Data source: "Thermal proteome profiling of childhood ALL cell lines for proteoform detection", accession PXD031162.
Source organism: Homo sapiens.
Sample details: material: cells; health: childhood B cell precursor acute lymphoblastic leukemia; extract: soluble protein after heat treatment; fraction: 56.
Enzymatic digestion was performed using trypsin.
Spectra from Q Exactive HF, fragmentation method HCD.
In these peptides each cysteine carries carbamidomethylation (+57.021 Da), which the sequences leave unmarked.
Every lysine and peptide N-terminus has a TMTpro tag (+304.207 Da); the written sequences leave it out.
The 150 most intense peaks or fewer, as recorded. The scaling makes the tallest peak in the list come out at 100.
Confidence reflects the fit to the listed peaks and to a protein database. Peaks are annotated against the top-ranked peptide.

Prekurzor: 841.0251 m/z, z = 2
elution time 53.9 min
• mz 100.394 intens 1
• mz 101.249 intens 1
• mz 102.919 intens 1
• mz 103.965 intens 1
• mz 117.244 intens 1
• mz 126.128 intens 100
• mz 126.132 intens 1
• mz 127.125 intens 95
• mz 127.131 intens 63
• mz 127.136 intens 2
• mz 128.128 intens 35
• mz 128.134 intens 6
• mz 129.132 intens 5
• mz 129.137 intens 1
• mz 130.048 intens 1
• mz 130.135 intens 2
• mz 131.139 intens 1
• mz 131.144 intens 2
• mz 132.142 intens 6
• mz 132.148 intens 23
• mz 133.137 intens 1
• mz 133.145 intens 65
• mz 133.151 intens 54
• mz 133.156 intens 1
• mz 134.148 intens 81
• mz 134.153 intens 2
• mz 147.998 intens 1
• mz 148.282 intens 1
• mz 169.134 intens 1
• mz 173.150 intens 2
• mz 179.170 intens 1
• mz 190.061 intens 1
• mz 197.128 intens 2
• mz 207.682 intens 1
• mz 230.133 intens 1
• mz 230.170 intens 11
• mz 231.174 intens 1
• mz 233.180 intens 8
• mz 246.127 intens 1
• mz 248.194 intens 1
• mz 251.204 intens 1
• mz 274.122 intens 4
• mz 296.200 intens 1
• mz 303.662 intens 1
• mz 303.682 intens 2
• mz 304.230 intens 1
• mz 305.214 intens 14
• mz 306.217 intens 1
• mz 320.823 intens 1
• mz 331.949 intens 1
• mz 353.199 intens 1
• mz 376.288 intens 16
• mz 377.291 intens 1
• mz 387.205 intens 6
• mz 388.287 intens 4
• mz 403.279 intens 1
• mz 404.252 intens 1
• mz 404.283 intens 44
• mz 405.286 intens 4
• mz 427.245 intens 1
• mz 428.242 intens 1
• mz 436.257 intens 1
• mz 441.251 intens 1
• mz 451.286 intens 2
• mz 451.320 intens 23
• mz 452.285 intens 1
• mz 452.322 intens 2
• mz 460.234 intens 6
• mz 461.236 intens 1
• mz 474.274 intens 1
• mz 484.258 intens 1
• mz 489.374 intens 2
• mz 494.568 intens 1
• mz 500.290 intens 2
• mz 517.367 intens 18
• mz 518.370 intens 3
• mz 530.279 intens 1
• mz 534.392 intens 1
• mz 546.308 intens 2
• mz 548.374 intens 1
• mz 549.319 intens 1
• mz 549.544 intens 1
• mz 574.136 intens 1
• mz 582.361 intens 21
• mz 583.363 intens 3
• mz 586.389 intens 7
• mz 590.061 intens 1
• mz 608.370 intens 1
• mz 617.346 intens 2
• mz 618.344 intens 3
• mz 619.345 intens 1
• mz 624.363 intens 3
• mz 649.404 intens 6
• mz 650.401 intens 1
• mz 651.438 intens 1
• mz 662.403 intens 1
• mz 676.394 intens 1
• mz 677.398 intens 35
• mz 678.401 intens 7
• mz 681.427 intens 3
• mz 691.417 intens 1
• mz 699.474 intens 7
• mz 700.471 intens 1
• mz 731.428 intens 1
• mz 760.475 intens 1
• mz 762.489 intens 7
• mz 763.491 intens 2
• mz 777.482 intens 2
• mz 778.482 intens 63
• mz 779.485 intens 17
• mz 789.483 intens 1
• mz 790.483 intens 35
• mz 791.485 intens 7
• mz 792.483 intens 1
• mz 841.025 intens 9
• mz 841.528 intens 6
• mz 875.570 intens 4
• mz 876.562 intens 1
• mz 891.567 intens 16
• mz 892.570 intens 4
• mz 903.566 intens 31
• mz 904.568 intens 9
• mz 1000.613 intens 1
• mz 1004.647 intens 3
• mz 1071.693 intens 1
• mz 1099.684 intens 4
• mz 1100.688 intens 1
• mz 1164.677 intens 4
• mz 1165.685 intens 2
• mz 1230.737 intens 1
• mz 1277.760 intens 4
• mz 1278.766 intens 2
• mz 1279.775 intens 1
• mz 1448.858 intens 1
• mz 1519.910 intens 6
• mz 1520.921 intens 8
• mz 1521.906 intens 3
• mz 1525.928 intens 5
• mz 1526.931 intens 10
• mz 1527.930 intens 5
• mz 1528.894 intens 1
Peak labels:
126.128 → reporter ion
126.132 → reporter ion
127.125 → reporter ion
127.131 → reporter ion
127.136 → reporter ion
128.128 → reporter ion
128.134 → reporter ion
129.132 → reporter ion
129.137 → reporter ion
130.135 → reporter ion
131.139 → reporter ion
131.144 → reporter ion
132.142 → reporter ion
132.148 → reporter ion
133.137 → reporter ion
133.145 → reporter ion
133.151 → reporter ion
133.156 → reporter ion
134.148 → reporter ion
134.153 → reporter ion
169.134 → internal-PV-CO
197.128 → internal-PV
246.127 → internal-LC-CO
274.122 → internal-LC
305.214 → tag ion
306.217 → tag ion iso1
376.288 → a1
377.291 → a1 iso1
387.205 → internal-LCI
404.283 → b1
405.286 → b1 iso1
441.251 → internal-LPVM
451.320 → y1
452.322 → y1 iso1
484.258 → internal-CILP
489.374 → a2
500.290 → internal-LCIL
517.367 → b2
518.370 → b2 iso1
582.361 → y2
583.363 → y2 iso1
649.404 → a3
650.401 → a3 iso1
677.398 → b3
678.401 → b3 iso1
681.427 → y3
760.475 → y4-H2O
762.489 → a4
763.491 → a4 iso1
778.482 → y4
779.485 → y4 iso1
790.483 → b4
791.485 → b4 iso1
792.483 → b4 iso2
841.025 → precursor++
841.528 → precursor++ iso1
875.570 → a5
891.567 → y5
892.570 → y5 iso1
903.566 → b5
904.568 → b5 iso1
1000.613 → b6
1004.647 → y6
1071.693 → a7
1099.684 → b7
1100.688 → b7 iso1
1164.677 → y7
1165.685 → y7 iso1
1230.737 → b8
1277.760 → y8
1278.766 → y8 iso1
1279.775 → y8 iso2
Putative peptide: VLCILPVMK
Probability correct: 0.99
PTMs: only the fixed ones; Theoretical neutral mass: 1680.0327 Da; Error: +1.7 ppm; Share of listed intensity explained: 87%; Residues the ladder does not order: none